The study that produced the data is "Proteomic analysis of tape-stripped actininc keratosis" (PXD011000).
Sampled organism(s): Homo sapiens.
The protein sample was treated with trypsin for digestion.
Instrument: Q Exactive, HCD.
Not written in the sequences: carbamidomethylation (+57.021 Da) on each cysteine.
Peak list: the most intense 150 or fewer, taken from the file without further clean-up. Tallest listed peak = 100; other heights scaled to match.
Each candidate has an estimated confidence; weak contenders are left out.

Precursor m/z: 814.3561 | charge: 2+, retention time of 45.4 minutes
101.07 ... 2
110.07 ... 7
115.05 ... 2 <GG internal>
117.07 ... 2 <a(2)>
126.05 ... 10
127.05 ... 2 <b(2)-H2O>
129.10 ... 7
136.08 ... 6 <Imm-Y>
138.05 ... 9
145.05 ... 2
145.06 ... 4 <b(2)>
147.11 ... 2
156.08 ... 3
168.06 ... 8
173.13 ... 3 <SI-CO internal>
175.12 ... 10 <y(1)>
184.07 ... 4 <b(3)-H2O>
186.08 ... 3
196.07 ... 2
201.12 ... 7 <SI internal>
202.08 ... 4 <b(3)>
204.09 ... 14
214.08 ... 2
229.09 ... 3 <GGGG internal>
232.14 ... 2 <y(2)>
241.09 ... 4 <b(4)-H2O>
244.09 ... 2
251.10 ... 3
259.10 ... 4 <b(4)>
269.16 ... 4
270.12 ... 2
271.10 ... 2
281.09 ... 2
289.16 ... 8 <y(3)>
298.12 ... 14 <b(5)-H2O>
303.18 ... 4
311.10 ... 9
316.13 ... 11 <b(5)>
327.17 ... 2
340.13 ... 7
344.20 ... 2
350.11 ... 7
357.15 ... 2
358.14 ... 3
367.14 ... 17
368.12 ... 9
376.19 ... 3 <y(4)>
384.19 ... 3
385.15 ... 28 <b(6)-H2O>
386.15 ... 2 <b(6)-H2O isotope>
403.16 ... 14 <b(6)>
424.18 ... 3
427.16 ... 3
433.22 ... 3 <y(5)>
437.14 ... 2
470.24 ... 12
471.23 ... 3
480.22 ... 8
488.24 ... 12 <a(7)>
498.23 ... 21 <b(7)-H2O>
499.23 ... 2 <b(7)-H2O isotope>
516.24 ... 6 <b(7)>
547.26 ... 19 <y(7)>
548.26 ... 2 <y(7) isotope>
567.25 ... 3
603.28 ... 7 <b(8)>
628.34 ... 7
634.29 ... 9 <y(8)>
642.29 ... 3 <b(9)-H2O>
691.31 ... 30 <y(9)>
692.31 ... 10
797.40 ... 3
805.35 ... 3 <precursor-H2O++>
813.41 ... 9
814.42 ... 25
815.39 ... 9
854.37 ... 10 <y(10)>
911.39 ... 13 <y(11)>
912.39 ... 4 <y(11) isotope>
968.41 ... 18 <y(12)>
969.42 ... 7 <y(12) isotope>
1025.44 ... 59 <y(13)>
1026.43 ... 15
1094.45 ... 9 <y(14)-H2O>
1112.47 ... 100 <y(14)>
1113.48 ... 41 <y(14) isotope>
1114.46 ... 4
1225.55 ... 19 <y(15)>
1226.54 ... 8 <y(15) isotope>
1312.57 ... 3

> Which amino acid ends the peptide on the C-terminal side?
R = arginine.

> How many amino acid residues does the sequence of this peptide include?
It contains 21 residues.

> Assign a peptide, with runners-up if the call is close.
SGGGGSISGGGYGSGGGSGGR 99%

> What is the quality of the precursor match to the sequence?
Calculated m/z: 814.3564; error: -0.4 ppm.